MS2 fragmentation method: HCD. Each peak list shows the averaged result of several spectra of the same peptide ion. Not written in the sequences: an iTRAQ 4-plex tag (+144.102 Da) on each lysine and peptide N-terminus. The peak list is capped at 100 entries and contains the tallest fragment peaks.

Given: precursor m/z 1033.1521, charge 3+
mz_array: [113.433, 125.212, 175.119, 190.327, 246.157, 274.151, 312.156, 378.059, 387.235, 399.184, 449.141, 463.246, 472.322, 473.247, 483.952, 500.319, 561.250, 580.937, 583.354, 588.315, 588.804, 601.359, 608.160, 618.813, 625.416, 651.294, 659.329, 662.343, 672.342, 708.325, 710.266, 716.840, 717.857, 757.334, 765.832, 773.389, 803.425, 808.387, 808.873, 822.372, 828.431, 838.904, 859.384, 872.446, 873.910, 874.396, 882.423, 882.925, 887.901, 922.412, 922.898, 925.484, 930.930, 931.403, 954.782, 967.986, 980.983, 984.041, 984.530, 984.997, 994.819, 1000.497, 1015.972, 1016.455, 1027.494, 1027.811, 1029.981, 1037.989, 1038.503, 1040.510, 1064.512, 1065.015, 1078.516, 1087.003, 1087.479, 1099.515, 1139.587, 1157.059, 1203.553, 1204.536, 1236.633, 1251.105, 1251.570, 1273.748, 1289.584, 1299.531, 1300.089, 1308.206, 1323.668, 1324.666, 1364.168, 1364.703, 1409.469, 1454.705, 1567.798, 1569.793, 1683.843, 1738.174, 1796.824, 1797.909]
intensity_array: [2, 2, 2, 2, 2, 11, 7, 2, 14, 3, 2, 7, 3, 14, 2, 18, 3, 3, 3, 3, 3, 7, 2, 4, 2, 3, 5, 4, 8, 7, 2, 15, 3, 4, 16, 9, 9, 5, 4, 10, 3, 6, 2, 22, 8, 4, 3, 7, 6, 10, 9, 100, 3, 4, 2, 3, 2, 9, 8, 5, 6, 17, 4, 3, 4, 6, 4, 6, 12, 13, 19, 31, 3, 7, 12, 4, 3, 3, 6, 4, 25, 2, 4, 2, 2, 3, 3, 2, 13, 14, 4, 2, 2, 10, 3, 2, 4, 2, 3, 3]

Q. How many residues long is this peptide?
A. The peptide is 27 residues long.

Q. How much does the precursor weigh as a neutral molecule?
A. It is 3096.434 Da, since (m/z − 1.00728) × 3 gives that value.

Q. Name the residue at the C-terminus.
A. Residue: arginine (R).

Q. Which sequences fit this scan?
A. ELLTSDS(ph)PPHNDIMSPVDPGVAQPNSR (98%)

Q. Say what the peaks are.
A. y1+ 175.12; y4+ 473.25; y6+ 672.34; y8+ 828.43; y9+ 925.48; y9++ 463.25; y10+ 1040.51; y11+ 1139.59; y12+ 1236.63; y12++ 618.81; y13+ 1323.67; y13++ 662.34; y14+ 1454.71; y15+ 1567.80; y19++ 1015.97; y20++ 1064.51; b1+ 274.15; b2+ 387.24; b3+ 500.32; b4+ 601.36; b6+ 803.43; b10++ 651.29; b11++ 708.33; b12++ 765.83; b13++ 822.37; b14++ 887.90; b15++ 931.40; b4-H2O+ 583.35; b7-H3PO4+ 872.45; b11-H3PO4++ 659.33; b12-H3PO4++ 716.84; b13-H3PO4++ 773.39; b14-H3PO4++ 838.90; b15-H3PO4++ 882.42; b15-H2O++ 922.41; b15-NH3++ 922.90; b18-H3PO4++ 1037.99; b21-H2O++ 1204.54; a1+ 246.16; a3+ 472.32; p-H3PO4+++ 1000.50; PVD internal 312.16; SPVD internal 399.18; b18-H3PO4++ isotope 1038.50; y20++ isotope 1065.02; y13+ isotope 1324.67